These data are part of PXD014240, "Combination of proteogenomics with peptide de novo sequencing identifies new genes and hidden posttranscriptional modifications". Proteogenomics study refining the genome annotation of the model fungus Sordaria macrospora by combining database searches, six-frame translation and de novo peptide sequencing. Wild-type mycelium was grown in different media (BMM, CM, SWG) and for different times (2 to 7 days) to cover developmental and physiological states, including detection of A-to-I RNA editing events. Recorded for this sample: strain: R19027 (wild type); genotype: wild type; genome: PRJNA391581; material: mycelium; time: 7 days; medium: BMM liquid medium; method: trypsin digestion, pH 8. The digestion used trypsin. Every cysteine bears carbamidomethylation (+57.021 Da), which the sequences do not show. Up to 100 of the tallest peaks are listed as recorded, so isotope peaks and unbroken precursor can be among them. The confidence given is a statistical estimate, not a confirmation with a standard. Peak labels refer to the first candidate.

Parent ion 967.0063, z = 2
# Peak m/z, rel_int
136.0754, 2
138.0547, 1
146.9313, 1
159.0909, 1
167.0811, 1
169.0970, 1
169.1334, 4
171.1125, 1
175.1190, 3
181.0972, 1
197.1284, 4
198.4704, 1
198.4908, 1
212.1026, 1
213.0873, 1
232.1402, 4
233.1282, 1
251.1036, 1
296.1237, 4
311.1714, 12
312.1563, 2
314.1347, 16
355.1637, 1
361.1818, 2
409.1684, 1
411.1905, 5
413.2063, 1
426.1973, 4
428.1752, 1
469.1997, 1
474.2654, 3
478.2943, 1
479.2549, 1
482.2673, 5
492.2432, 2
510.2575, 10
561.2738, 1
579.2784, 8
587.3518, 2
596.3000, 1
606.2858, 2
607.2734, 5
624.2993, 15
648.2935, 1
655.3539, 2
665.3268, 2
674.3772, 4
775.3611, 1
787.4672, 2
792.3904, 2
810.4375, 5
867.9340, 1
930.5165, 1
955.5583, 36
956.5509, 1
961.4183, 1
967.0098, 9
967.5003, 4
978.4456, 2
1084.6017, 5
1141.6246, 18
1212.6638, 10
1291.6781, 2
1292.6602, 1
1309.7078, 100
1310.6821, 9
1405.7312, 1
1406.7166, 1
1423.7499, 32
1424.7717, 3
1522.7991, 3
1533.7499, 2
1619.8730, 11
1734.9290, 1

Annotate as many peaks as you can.
175.1190	y1 +R
232.1402	y2 +G
361.1818	y3 +E
474.2654	y4 +L
587.3518	y5 +L
674.3772	y6 +S
787.4672	y7 +L
955.5583	y9 +PA
1084.6017	y10 +E
1141.6246	y11 +G
1212.6638	y12 +A
1309.7078	y13 +P
655.3539	y13++
1423.7499	y14 +N
1522.7991	y15 +V
1619.8730	y16 +P
810.4375	y16++
1734.9290	y17 +D
314.1347	b3 +PTD
411.1905	b4 +P
510.2575	b5 +V
624.2993	b6 +N
792.3904	b8 +PA
978.4456	b10 +GE
1291.6781	y13-H2O
1292.6602	y13-NH3
1405.7312	y14-H2O
1406.7166	y14-NH3
181.0972	b2-H2O
296.1237	b3-H2O
492.2432	b5-H2O
606.2858	b6-H2O
607.2734	b6-NH3
775.3611	b8-NH3
961.4183	b10-NH3
171.1125	a2
596.3000	a6
967.0098	p++
169.0970	internal PA
169.1334	internal PV-CO
197.1284	internal PV
212.1026	internal NP
213.0873	internal DP
311.1714	internal PVN
312.1563	internal DPV
355.1637	internal PAGE
413.2063	internal TDPV
426.1973	internal DPVN

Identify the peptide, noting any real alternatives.
PTDPVNPAGEPALSLLEGR
Probability: 99%

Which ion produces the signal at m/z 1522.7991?
The annotation at m/z 1522.7991 is y15, which stands for the last 15 residues (VNPAGEPALSLLEGR), charge 1+.